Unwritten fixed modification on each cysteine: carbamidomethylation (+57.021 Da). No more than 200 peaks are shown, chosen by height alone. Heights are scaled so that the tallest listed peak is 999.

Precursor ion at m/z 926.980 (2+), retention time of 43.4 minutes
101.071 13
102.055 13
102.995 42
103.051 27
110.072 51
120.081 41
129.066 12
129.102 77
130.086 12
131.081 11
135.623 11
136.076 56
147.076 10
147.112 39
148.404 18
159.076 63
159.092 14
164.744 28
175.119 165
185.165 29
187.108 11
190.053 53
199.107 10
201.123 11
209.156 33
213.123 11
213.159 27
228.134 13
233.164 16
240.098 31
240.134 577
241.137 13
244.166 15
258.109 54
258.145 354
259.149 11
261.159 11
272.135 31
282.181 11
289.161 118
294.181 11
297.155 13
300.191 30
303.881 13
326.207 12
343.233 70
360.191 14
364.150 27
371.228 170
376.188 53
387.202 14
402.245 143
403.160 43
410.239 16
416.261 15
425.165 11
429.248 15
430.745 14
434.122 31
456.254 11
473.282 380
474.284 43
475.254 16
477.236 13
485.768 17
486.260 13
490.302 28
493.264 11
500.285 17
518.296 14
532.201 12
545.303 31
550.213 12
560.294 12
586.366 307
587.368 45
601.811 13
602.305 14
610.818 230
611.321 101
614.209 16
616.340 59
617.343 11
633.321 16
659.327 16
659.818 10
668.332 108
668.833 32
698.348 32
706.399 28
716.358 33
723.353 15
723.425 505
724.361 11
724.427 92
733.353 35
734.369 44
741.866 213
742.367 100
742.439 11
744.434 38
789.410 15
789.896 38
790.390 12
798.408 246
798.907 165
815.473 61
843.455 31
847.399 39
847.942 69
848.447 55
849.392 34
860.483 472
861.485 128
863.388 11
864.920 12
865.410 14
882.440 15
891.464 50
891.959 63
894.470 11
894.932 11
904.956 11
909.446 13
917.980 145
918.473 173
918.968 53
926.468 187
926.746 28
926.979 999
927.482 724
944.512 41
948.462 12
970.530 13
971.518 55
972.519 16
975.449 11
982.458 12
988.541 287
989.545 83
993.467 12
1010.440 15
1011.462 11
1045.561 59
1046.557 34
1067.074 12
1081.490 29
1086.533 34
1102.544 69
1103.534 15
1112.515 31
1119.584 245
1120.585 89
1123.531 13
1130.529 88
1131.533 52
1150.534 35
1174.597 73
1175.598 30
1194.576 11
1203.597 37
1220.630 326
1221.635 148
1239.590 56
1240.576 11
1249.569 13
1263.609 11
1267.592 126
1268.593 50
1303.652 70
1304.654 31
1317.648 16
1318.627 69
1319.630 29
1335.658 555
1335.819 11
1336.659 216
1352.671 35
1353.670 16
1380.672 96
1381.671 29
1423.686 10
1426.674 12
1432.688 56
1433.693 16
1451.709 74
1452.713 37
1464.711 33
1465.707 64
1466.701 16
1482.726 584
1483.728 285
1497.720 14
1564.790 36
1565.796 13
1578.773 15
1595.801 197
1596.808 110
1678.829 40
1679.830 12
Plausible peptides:
1. ASVLFDTMQHHLALNR | 99%
PTMs: none | Formula: C81H129N25O23S | Calculated monoisotopic mass: 1851.9414 Da | Intensity explained: 83% | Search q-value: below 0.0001 | From protein: Microtubule-associated protein 1B (MAP1B, P46821) | Residues: 1834-1849 | Observed mass: 1851.945 Da | Order not fixed by the main ion series: none
Peak annotations:
m/z 926.979: precursor^2+
m/z 927.482: precursor^2+ 13C
m/z 1482.726: y_12
m/z 240.134: b_3-H2O
m/z 1335.658: y_11
m/z 723.425: y_6
m/z 860.483: y_7
m/z 473.282: y_4
m/z 258.145: b_3
m/z 1220.630: y_10
m/z 586.366: y_5
m/z 988.541: y_8
m/z 1483.728: y_12 13C
m/z 798.408: y_13^2+
m/z 1119.584: y_9
m/z 610.818: y_10^2+
m/z 1336.659: y_11 13C
m/z 741.866: y_12^2+
m/z 1595.801: y_13
m/z 371.228: b_4
m/z 175.119: y_1
m/z 798.907: y_13^2+ 13C
m/z 1221.635: y_10 13C
m/z 917.980: precursor-H2O^2+
m/z 402.245: y_3
m/z 861.485: y_7 13C
m/z 1267.592: b_11
m/z 289.161: y_2
m/z 1596.808: y_13 13C
m/z 668.332: y_11^2+
m/z 611.321: y_10^2+ 13C
m/z 742.367: y_12^2+ 13C
m/z 1380.672: b_12
m/z 724.427: y_6 13C
m/z 1120.585: y_9 13C
m/z 1130.529: b_10
m/z 989.545: y_8 13C
m/z 1451.709: b_13
m/z 343.233: a_4
m/z 1318.627: y_11-NH3
m/z 847.942: y_14^2+
m/z 1465.707: y_12-NH3
m/z 159.076: b_2
m/z 891.959: y_15^2+ 13C
m/z 1239.590: a_11
m/z 971.518: y_8-NH3
m/z 848.447: y_14^2+ 13C
m/z 376.188: internal-LFD
m/z 1131.533: b_10 13C
m/z 110.072: immonium H
m/z 891.464: y_15^2+
m/z 1268.593: b_11 13C
m/z 587.368: y_5 13C
m/z 734.369: b_7
m/z 474.284: y_4 13C
m/z 120.081: immonium F
m/z 1678.829: b_15
m/z 847.399: b_8-H2O
m/z 789.896: y_13-NH3^2+
m/z 1452.713: b_13 13C
m/z 1203.597: y_10-NH3
m/z 1564.790: b_14
m/z 733.353: y_12-NH3^2+
m/z 1352.671: a_12
m/z 1464.711: y_12-H2O
m/z 716.358: b_7-H2O
m/z 668.833: y_11^2+ 13C
m/z 843.455: y_7-NH3
m/z 1112.515: b_10-H2O
m/z 272.135: y_2-NH3
m/z 300.191: internal-SVL
m/z 185.165: internal-VL-CO
m/z 1381.671: b_12 13C
m/z 1319.630: y_11-NH3 13C
m/z 706.399: y_6-NH3
m/z 490.302: a_5
m/z 364.150: internal-FDT
m/z 213.159: internal-VL
m/z 500.285: b_5-H2O
m/z 1353.670: a_12 13C
m/z 233.164: internal-LF-CO
m/z 659.327: y_11-H2O^2+
m/z 1466.701: y_12-NH3 13C
m/z 972.519: y_8-NH3 13C
m/z 633.321: b_6
m/z 475.254: internal-VLFD
m/z 1317.648: y_11-H2O
m/z 789.410: y_13-H2O^2+
m/z 1578.773: y_13-NH3
m/z 602.305: y_10-NH3^2+
m/z 518.296: b_5
m/z 865.410: b_8
m/z 601.811: y_10-H2O^2+
m/z 1249.569: b_11-H2O
m/z 1565.796: b_14 13C
m/z 101.071: immonium Q
m/z 486.260: y_8-NH3^2+
m/z 477.236: internal-LFDT
m/z 228.134: internal-LN
m/z 241.137: b_3-H2O 13C
m/z 560.294: y_9^2+
m/z 1679.830: b_15 13C
m/z 993.467: b_9
m/z 131.081: a_2
m/z 456.254: y_4-NH3
m/z 261.159: internal-LF
m/z 282.181: internal-SVL-H2O
m/z 259.149: b_3 13C
m/z 187.108: internal-SV
m/z 659.818: y_11-NH3^2+

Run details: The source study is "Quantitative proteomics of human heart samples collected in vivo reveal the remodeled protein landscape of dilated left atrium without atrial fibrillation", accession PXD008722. Sample: Homo sapiens. Experimental condition: material: right atrium biopsy; clinical group: mitral valve regurgitation; fraction: 5. For digestion, trypsin was used. Precursors were fragmented using HCD; instrument: Q Exactive.